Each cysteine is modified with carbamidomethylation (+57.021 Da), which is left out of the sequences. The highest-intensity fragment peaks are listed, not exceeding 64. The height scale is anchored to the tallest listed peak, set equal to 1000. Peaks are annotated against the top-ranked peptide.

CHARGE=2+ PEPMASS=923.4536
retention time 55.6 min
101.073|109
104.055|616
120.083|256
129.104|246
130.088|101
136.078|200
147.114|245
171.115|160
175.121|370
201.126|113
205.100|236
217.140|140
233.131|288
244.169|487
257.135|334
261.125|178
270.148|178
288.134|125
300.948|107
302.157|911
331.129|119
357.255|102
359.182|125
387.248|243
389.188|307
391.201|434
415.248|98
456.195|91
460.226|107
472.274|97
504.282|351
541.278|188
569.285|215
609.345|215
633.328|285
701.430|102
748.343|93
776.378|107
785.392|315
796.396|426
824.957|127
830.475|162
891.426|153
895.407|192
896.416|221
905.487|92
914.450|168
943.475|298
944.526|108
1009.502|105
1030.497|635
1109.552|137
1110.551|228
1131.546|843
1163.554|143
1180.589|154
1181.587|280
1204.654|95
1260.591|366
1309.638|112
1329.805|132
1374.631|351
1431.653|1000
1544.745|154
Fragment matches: y1 = 175.121 | y3 = 391.201 | y4 = 504.282 | y5 = 633.328 | y6 = 796.396 | y8 = 1030.497 | y9 = 1131.546 | y10 = 1260.591 | y11 = 1374.631 | y12 = 1431.653 | y13 = 1544.745 | b2 = 171.115 | b3 = 302.157 | b6-NH3 = 569.285 | precursor-H2O++ = 914.450 | internal-GMLG = 359.182 | imm M = 104.055 | imm F = 120.083 | imm Y = 136.078
Best hit: IGMLGNETSFYEITDR
Posterior probability: 0.99
Modifications: none; Calculated mass: 1844.8615 Da; Mass error: +16.9 ppm; Bonds covered: 12 of 15; Source protein: LacI family DNA-binding transcriptional regulator (RAK27_09370, A0AAW9K5B4); Residues: 183-198; Organism: Carnobacterium maltaromaticum; Neutral mass: 1844.893 Da; Order not fixed by the main ion series: I1-G2, S9-F10, T14-D15

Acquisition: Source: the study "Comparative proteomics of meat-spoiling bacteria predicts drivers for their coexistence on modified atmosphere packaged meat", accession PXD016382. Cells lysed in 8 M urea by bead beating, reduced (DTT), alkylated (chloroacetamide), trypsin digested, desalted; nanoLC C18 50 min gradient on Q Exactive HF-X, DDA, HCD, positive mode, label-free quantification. Experimental condition: material: bacterial cells; medium: meat simulation medium; time: exponential growth phase. Enzymatic digestion was performed using trypsin. Recorded with HCD fragmentation (instrument: Q Exactive HF-X).